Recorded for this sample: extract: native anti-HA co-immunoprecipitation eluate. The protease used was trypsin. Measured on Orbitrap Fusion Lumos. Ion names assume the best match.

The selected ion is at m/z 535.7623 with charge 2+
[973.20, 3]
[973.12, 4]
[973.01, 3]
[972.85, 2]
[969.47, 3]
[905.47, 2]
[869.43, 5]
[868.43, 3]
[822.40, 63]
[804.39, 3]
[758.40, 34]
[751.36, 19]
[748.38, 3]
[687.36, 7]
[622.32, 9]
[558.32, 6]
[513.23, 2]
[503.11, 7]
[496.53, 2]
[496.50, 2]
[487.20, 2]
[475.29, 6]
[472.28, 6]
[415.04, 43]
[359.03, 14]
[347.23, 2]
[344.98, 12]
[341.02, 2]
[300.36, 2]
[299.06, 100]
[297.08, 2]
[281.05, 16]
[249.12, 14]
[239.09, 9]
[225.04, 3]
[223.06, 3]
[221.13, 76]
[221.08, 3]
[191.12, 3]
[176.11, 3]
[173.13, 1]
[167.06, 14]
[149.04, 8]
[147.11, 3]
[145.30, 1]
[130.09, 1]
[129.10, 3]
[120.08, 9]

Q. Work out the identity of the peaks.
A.
* 147.11 = y1 +K
* 347.23 = y3 +TV
* 475.29 = y4 +Q
* 622.32 = y5 +M[Oxidation]
* 751.36 = y6 +E
* 822.40 = y7 +A
* 969.47 = y8 +F
* 249.12 = b2 +TF
* 129.10 = y1-H2O
* 130.09 = y1-NH3
* 558.32 = y5-CH4SO
* 687.36 = y6-CH4SO
* 758.40 = y7-CH4SO
* 804.39 = y7-H2O
* 905.47 = y8-CH4SO
* 221.13 = a2
* 120.08 = immonium F

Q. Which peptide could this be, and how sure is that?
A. TFAEM[Oxidation]QTVK
Certainty: 0.99
Not ruled out: none

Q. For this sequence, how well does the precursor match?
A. The error is -1.3 ppm relative to the theoretical m/z of 535.7630.